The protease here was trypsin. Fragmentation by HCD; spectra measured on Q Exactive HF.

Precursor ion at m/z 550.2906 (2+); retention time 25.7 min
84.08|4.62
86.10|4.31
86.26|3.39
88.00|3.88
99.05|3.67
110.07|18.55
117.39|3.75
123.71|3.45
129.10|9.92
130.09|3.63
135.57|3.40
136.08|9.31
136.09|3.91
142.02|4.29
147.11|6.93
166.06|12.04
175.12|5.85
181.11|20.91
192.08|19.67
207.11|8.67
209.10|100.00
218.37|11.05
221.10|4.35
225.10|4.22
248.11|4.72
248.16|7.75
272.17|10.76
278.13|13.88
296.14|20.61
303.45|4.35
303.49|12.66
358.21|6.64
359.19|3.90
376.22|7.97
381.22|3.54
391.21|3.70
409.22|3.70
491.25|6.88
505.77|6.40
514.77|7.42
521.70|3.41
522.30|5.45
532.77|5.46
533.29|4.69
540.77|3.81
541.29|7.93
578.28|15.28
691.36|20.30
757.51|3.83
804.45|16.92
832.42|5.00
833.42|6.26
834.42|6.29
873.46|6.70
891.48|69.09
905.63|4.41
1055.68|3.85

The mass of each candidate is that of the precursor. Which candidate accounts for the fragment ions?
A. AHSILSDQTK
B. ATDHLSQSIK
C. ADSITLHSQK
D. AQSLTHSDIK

Candidate A. The b and y ions that match come to 13 for A, 2 for B, 2 for C and 2 for D.

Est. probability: 99%
Fragment assignments: 147.11 y1 +K, 248.16 y2 +T, 376.22 y3 +Q, 491.25 y4 +D, 578.28 y5 +S, 691.36 y6 +L, 804.45 y7 +I, 891.48 y8 +S, 514.77 y9(2+) +H, 209.10 b2 +AH, 296.14 b3 +S, 409.22 b4 +I, 522.30 b5 +L, 129.10 y1-H2O, 130.09 y1-NH3, 358.21 y3-H2O, 359.19 y3-NH3, 873.46 y8-H2O, 505.77 y9-H2O(2+), 278.13 b3-H2O, 391.21 b4-H2O, 834.42 b8-H2O, 181.11 a2, 541.29 parent-H2O(2+), 225.10 int(HS), 84.08 imm(K-NH3), 86.10 imm(L/I), 110.07 imm(H)